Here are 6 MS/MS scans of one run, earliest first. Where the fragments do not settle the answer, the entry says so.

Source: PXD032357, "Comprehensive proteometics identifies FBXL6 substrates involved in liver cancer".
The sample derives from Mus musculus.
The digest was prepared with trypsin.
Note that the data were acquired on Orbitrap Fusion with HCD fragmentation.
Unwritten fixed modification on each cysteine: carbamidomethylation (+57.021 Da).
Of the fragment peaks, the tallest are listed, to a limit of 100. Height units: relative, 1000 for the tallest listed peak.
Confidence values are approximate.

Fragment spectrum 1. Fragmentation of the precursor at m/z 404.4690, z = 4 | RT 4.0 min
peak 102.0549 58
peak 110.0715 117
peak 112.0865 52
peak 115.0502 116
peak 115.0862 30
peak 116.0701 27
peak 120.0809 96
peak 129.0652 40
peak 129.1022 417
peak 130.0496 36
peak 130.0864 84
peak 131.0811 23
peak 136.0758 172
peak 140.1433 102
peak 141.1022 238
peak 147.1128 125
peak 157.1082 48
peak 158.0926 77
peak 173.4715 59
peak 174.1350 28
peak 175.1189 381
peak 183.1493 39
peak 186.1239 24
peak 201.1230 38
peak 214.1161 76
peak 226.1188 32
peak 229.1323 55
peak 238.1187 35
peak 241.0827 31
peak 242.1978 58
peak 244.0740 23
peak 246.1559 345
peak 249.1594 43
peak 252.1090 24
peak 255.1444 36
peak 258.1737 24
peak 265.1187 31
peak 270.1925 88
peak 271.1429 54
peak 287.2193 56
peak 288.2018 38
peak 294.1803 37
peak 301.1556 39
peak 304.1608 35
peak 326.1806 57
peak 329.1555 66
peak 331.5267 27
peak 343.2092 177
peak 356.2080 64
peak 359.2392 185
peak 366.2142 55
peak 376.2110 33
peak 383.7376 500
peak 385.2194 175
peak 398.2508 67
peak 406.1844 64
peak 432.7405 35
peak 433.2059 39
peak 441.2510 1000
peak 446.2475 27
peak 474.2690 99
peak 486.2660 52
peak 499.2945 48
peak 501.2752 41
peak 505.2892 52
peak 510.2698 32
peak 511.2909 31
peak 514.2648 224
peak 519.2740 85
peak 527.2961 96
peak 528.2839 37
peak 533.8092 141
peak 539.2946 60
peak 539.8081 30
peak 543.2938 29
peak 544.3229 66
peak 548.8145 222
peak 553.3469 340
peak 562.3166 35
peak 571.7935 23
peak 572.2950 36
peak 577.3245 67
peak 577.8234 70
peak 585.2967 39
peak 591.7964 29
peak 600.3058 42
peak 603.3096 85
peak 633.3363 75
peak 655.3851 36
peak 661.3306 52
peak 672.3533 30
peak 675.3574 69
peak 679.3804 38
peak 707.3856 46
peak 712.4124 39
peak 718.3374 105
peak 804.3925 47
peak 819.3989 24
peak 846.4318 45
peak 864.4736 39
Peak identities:
102.05 imm(E)
112.09 imm(R-17)
157.11 y1-18
158.09 y1-17
175.12 y1
229.13 y2-17
242.20 a2
246.16 y2
255.14 b4-18^2+
270.19 b2
359.24 y3
376.21 b5-18^2+
385.22 b5^2+
398.25 b3
474.27 y4
486.27 K[+114.0429]KD internal
510.27 b4-17
527.30 b4
585.30 y5-18
600.31 y9-18^2+
603.31 y5
718.34 y6
846.43 y7
Best match: RIQEK[+114.0429]KDEDIAR
Confidence: strong, 85%
Not ruled out: RIQEKK[+114.0429]DEDIAR (very weak, 10%)
The doubt is over which residue is modified.
Intensity explained: 25%
From protein: Coiled-coil domain-containing protein 50 (Ccdc50, Q810U5)

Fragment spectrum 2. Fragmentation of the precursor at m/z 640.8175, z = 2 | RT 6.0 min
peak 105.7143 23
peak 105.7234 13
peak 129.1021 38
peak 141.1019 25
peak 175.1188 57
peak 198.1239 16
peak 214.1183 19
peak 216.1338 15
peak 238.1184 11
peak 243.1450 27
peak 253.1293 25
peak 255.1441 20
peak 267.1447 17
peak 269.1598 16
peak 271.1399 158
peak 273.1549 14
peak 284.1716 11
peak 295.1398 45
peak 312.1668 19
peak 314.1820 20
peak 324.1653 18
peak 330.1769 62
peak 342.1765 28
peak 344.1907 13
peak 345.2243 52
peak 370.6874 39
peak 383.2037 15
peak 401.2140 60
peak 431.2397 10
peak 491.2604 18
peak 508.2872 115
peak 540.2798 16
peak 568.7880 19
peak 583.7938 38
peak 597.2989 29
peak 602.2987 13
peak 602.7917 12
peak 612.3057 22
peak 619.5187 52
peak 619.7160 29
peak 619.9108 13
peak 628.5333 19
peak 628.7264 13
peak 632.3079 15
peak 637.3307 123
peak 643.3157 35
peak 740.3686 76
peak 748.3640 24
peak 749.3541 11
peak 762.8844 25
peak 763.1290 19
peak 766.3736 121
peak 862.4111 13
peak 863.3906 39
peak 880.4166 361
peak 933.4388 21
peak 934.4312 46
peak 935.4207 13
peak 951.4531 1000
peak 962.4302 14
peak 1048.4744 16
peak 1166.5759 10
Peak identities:
175.12 y1
312.17 b2-18
314.18 K[+114.0429]A internal
330.18 b2
345.22 y3
383.20 b3-18
401.21 b3
491.26 y4-17
508.29 y4
597.30 y9^2+
632.31 precursor-17^2+
637.33 y5
748.36 y6-18
766.37 y6
862.41 y7-18
863.39 y7-17
880.42 y7
933.44 y8-18
934.43 y8-17
951.45 y8
Best match: SK[+114.0429]ANEEYGLR
Confidence: very strong, 99%
Not ruled out: none
Intensity explained: 67%
From protein: Tight junction protein 2 (Tjp2, Q9Z0U1)

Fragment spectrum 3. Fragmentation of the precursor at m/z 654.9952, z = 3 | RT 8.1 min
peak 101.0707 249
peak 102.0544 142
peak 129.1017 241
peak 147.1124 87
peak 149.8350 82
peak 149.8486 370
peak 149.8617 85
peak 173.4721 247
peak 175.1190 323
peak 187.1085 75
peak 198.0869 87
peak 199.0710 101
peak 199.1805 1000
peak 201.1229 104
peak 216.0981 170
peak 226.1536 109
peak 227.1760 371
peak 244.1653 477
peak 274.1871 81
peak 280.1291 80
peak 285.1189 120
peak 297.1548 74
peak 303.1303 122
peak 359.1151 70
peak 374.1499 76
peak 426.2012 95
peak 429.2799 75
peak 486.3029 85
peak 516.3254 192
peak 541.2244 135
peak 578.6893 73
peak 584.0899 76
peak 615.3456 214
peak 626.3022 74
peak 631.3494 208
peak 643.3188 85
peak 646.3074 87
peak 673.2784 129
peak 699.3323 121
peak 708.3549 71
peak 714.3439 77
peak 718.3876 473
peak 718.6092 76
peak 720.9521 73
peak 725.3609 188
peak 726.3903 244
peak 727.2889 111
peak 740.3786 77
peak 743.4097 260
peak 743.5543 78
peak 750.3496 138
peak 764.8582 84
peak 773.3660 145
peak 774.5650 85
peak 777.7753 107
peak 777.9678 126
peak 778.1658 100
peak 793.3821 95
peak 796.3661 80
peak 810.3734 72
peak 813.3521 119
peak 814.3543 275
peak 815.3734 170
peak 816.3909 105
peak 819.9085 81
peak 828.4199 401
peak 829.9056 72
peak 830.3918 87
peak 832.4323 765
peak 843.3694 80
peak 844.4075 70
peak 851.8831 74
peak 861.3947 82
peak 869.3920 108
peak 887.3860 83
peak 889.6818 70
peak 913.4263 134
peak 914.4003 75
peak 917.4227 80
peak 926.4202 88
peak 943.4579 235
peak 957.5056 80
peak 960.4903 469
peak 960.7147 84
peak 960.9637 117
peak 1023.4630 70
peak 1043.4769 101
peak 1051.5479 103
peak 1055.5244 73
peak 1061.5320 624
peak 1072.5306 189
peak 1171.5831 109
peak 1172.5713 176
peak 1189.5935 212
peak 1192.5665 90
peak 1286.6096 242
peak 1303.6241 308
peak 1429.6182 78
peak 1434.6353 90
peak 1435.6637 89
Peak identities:
101.07 imm(Q)
175.12 y1
199.18 a2
227.18 b2
274.19 y2
285.12 SSQ-18 internal
303.13 SSQ internal
374.15 QMN internal
516.33 y3
631.35 y4
643.32 b6-17
718.39 y5
773.37 y12-17^2+
816.39 y13-18^2+
832.43 y6
943.46 y7-17
960.49 y7
1061.53 y8
1171.58 y9-18
1172.57 y9-17
1189.59 y9
1286.61 y10-17
1303.62 y10
1429.62 b13-18
Best match: ILSSQMNQTQNSDK[+114.0429]VR
Confidence: very strong, 99%
Not ruled out: none
Intensity explained: 43%
From protein: Guanylate-binding protein 7 (Gbp7, Q91Z40)

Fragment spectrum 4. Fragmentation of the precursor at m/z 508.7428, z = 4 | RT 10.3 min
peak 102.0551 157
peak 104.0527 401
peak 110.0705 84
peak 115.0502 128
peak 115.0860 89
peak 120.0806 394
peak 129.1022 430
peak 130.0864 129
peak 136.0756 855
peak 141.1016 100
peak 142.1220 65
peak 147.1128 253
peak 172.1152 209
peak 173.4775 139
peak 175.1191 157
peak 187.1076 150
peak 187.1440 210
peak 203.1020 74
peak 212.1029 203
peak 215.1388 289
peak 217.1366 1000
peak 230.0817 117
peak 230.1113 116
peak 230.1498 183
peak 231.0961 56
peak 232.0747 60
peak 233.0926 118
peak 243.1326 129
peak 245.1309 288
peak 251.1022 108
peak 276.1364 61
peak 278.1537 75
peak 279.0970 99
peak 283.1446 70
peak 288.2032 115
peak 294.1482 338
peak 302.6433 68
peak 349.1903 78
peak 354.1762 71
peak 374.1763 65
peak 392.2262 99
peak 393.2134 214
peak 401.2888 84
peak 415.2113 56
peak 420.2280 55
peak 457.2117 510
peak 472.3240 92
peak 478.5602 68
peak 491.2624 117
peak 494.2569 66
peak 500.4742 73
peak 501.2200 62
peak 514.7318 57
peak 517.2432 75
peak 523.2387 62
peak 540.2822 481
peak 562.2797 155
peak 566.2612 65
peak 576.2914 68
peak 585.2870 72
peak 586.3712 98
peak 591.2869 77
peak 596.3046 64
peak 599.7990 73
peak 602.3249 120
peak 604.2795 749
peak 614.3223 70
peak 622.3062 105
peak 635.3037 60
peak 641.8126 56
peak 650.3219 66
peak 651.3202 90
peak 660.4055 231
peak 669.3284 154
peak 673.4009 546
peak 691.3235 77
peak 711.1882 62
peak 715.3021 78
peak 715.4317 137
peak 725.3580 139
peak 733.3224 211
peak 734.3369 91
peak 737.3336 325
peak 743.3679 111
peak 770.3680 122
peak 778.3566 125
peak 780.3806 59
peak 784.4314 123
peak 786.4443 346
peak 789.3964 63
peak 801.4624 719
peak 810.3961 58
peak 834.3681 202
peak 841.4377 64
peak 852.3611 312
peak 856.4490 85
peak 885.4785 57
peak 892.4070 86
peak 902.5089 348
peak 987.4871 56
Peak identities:
102.06 imm(E)
104.05 imm(M)
120.08 imm(F)
129.10 y1-18
130.09 y1-17
136.08 imm(Y)
147.11 y1
217.14 a2
230.15 y2-64
245.13 b2
276.14 y2-18
294.15 y2
302.64 y4^2+
374.18 b3
393.21 y3-64
457.21 y3
523.24 y8^2+
540.28 y4-64
591.29 b9-17^2+
599.80 b9^2+
604.28 y4
614.32 EKK[+114.0429]N internal
641.81 b10-17^2+
650.32 b10^2+
669.33 y5-64
733.32 y5
770.37 y6-64
834.37 y6
987.49 b7
Best match: MLEEKK[+114.0429]NPNTEFYM[+15.9949]K
Confidence: weak, 55%
Not ruled out: MLEEK[+114.0429]KNPNTEFYM[+15.9949]K (weak, 45%)
The doubt is over which residue is modified.
Probable co-eluting peptide: ITQSNAILR, charge 2, m/z 508.30; its peaks: y1 175.12, b2 215.14, y2 288.20, y3 401.29, y4 472.32, y5 586.37, y6 673.40, y7 801.46, y8 902.51

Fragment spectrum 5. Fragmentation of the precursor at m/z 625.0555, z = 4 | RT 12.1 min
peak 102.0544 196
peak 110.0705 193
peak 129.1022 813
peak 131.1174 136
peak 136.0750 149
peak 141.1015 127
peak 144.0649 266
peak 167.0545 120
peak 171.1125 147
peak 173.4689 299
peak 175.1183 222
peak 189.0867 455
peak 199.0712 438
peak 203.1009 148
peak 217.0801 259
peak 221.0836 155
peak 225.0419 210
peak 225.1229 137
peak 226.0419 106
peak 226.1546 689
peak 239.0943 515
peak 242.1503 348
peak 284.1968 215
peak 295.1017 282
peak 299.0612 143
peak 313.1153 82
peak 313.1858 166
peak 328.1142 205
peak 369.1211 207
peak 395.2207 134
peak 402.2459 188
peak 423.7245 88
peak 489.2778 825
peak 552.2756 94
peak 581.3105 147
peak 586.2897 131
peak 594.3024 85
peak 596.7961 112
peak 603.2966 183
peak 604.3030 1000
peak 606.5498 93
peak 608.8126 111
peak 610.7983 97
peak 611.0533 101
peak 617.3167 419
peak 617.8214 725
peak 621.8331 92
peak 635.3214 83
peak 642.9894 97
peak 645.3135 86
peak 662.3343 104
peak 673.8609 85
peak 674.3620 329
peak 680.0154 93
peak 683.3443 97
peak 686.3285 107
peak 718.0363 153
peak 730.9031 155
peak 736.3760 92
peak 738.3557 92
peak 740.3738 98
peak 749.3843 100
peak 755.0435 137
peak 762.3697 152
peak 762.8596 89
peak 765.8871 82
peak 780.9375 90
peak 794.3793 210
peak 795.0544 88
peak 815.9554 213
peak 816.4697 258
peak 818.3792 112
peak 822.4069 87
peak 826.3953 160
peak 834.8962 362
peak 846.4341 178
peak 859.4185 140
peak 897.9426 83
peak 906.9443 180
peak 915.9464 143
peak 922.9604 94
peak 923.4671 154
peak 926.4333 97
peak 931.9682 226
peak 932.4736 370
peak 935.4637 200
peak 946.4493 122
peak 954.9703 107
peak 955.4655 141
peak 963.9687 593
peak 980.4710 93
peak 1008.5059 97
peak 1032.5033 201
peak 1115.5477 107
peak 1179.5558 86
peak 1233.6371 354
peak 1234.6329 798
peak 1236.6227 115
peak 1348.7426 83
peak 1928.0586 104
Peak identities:
102.05 imm(E)
110.07 imm(H)
175.12 y1
189.09 a2
199.07 b2-18
217.08 b2
328.11 b3-18
402.25 y3
423.72 y6^2+
489.28 y4
586.29 y5-18
603.30 b11^2+
604.30 y5
642.99 y16^3+
718.04 y18^3+
794.38 y13^2+
826.40 b15^2+
846.43 y6
931.97 y16-64^2+
932.47 y16-64^2+ isotope
954.97 y16-18^2+
955.47 y16-17^2+
963.97 y16^2+
1032.50 y8
1115.55 y9-64
1179.56 y9
Best match: DTEPKPLEGTHLM[+15.9949]GEK[+114.0429]DSNIR
Confidence: very strong, 99%
Not ruled out: none
Intensity explained: 34%
From protein: Ferroportin (Slc40a1, Q9JHI9)

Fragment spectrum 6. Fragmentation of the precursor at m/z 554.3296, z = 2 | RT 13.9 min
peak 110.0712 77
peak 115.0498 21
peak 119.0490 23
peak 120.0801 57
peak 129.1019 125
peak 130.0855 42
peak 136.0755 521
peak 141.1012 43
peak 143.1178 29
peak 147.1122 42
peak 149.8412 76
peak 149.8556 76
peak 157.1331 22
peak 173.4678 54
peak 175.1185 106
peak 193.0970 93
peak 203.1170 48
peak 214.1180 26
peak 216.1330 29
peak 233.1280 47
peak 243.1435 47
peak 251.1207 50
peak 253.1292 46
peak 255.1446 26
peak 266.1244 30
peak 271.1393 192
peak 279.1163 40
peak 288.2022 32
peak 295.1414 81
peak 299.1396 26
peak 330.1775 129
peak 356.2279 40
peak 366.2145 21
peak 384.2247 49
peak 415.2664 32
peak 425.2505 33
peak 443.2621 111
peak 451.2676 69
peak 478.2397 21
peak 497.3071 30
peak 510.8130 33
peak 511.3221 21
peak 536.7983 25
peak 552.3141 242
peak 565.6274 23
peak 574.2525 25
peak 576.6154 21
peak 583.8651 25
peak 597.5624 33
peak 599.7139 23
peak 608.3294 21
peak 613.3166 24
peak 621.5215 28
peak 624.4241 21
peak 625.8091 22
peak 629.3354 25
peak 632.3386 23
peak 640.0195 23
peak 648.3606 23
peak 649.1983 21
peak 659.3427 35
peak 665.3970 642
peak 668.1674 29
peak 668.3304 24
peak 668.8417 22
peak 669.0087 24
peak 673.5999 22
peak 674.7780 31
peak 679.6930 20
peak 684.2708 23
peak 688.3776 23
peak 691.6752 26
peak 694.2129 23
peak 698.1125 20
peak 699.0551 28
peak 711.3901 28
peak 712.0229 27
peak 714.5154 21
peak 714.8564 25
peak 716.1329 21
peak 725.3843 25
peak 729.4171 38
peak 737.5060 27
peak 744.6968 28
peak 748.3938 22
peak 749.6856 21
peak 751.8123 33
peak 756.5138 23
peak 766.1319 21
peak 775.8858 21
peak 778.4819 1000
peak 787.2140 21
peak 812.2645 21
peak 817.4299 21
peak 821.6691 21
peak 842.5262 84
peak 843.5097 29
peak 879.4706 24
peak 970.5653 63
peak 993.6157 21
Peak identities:
136.08 imm(Y)
175.12 y1
288.20 y2
330.18 b2
356.23 K[+114.0429]I internal
415.27 a3
425.25 b3-18
443.26 b3
451.27 y3
510.81 y7^2+
552.31 y4
665.40 y5
778.48 y6
Best match: SK[+114.0429]IITYIR
Confidence: very strong, 99%
Not ruled out: none
Intensity explained: 50%
From protein: Lysine--tRNA ligase (Kars1, Q99MN1)